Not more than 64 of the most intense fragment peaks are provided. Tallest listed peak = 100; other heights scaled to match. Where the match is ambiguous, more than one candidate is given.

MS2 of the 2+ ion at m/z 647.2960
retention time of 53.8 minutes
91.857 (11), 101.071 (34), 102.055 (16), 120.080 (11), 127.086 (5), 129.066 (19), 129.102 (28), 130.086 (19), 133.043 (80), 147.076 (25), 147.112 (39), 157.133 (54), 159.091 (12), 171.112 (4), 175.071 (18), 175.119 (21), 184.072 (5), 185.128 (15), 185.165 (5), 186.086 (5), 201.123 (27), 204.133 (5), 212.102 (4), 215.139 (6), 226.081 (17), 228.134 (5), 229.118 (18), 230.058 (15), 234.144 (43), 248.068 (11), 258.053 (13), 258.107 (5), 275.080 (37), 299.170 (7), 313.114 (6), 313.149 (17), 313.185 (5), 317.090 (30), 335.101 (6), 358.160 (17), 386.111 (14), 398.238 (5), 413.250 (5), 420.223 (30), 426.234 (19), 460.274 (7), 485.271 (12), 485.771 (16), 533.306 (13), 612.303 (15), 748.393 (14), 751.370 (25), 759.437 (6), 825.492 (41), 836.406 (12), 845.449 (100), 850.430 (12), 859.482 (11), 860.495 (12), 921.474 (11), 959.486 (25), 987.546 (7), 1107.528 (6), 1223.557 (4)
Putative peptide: SSC(+57.02)NPTNLWSK (confidence 0.99)
Modifications: carbamidomethylation on C3 | Calculated monoisotopic mass: 1292.5819 Da | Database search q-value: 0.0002 | Observed mass: 1292.577 Da | Order taken from the database: T6-N7
Fragment annotation:
91.857 (11) ?, 101.071 (34) ?, 102.055 (16) ?, 120.080 (11) ?, 127.086 (5) ?, 129.066 (19) ?, 129.102 (28) y1-H2O+, 130.086 (19) y1-NH3+, 133.043 (80) imm. C(cam), 147.076 (25) a2+, 147.112 (39) y1+, 157.133 (54) ?, 159.091 (12) imm. W, 171.112 (4) ?, 175.071 (18) b2+, 175.119 (21) ?, 184.072 (5) ?, 185.128 (15) ?, 185.165 (5) ?, 186.086 (5) ?, 201.123 (27) ?, 204.133 (5) ?, 212.102 (4) ?, 215.139 (6) ?, 226.081 (17) ?, 228.134 (5) ?, 229.118 (18) ?, 230.058 (15) ?, 234.144 (43) y2+, 248.068 (11) ?, 258.053 (13) ?, 258.107 (5) ?, 275.080 (37) ?, 299.170 (7) ?, 313.114 (6) ?, 313.149 (17) int(NPT), 313.185 (5) ?, 317.090 (30) b3-H2O+, 335.101 (6) b3+, 358.160 (17) ?, 386.111 (14) ?, 398.238 (5) ?, 413.250 (5) ?, 420.223 (30) y3+, 426.234 (19) int(PTNL), 460.274 (7) ?, 485.271 (12) ?, 485.771 (16) ?, 533.306 (13) y4+, 612.303 (15) ?, 748.393 (14) y6+, 751.370 (25) ?, 759.437 (6) ?, 825.492 (41) ?, 836.406 (12) ?, 845.449 (100) y7+, 850.430 (12) ?, 859.482 (11) ?, 860.495 (12) ?, 921.474 (11) ?, 959.486 (25) y8+, 987.546 (7) ?, 1107.528 (6) ?, 1223.557 (4) ?

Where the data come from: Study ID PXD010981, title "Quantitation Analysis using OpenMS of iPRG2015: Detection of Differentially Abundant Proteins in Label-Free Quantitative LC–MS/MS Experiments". The sample material stems from Saccharomyces cerevisiae. Sample details: strain: S288c (ATCC 204508); material: tryptic digest of whole cells with spiked-in protein digests; spike-in mixture: sample 1. Protein digestion was performed with trypsin. Peptides were fragmented with HCD and the spectra were recorded on Q Exactive.